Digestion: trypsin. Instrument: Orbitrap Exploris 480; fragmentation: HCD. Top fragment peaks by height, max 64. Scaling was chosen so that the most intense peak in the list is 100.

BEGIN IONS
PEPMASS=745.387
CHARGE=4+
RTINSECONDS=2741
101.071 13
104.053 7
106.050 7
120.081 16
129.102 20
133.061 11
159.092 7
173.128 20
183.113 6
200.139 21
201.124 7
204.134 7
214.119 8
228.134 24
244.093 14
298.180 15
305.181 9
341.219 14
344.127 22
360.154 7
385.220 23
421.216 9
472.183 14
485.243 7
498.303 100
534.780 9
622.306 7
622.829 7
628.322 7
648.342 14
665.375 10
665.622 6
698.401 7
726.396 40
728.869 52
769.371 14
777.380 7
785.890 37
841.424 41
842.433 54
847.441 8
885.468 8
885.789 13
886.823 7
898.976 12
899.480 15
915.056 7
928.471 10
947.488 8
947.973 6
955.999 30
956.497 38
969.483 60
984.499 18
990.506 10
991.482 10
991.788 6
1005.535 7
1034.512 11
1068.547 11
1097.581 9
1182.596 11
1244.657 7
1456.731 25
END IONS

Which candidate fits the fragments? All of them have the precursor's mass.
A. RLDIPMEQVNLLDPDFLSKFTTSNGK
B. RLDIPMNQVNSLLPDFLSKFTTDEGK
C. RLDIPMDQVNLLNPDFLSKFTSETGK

The answer is RLDIPMDQVNLLNPDFLSKFTSETGK, option C.

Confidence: confident
Fragment matches: imm. Q (101.071), imm. M (104.053), imm. F (120.081), y1-H2O (129.102), internal LS-CO (173.128), internal LS-H2O (183.113), internal QV-CO (200.139), internal LS (201.124), y2 (204.134), internal VN (214.119), internal QV (228.134), internal DQ (244.093), b5(2+) (298.180), y3 (305.181), internal NLL (341.219), internal PMD (344.127), internal PDF (360.154), b3 (385.220), b7(2+) (421.216), internal PMDQ (472.183), b8(2+) (485.243), b4 (498.303), b9(2+) (534.780), y6 (622.306), y11(2+) (622.829), b11(2+) (648.342), a6 (698.401), b6 (726.396), y13(2+) (728.869), y7 (769.371), y14-NH3(2+) (777.380), y14(2+) (785.890), b7 (841.424), y15(2+) (842.433), y16(2+) (898.976), y16(2+) 13C (899.480), y17-NH3(2+) (947.488), y17(2+) (955.999), y17(2+) 13C (956.497), b8 (969.483), y9 (984.499), y18(2+) (1005.535), b9 (1068.547), y10 (1097.581), b10 (1182.596), y11 (1244.657), y13 (1456.731)